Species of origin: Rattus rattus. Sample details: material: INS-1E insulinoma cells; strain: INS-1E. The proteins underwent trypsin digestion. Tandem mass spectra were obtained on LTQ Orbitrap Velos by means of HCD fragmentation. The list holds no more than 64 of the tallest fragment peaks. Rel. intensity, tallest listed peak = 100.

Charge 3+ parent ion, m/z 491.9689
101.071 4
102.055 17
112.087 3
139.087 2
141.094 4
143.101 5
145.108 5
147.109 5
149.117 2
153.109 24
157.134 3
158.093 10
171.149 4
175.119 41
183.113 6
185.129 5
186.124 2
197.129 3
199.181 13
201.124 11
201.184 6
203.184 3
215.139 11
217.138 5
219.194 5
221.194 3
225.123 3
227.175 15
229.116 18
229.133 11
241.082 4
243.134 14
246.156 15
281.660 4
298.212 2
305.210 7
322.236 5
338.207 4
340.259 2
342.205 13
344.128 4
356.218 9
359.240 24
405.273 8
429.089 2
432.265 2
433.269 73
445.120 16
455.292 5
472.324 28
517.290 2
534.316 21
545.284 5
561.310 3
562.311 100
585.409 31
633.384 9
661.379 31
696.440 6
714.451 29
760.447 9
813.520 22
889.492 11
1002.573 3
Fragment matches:
- 101.071: Q immonium
- 102.055: E immonium
- 112.087: R-NH3 immonium
- 157.134: int LA-CO
- 158.093: y1-NH3
- 175.119: y1
- 185.129: int LA
- 199.181: int LL-CO
- 201.124: int EV-CO
- 215.139: int EL-CO
- 225.123: int EL-H2O
- 227.175: int LL
- 229.116: int EV
- 243.134: int EL
- 246.156: y2
- 298.212: int LLA
- 305.210: cleaved tag
- 338.207: int ELL-H2O
- 340.259: int LLL
- 342.205: int VEL
- 356.218: int ELL
- 359.240: y3
- 405.273: a1
- 433.269: b1
- 455.292: int VELL
- 472.324: y4
- 534.316: a2
- 545.284: b2-NH3
- 562.311: b2
- 585.409: y5
- 633.384: a3
- 661.379: b3
- 696.440: y6-H2O
- 714.451: y6
- 760.447: b4
- 813.520: y7
- 889.492: b5
- 1002.573: b6
Best candidate: [+304.2054]-QEVVELLLAR, probability 99%
Theoretical neutral mass: 1472.8869 Da | Intensity explained: 82% | Bond coverage: 9 of 9 | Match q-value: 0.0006 | Protein match: Ankyrin repeat domain-containing protein 17 (Ankrd17, A0A8I6AAR9) | Residues: 1173-1182 | Observed mass: 1472.885 Da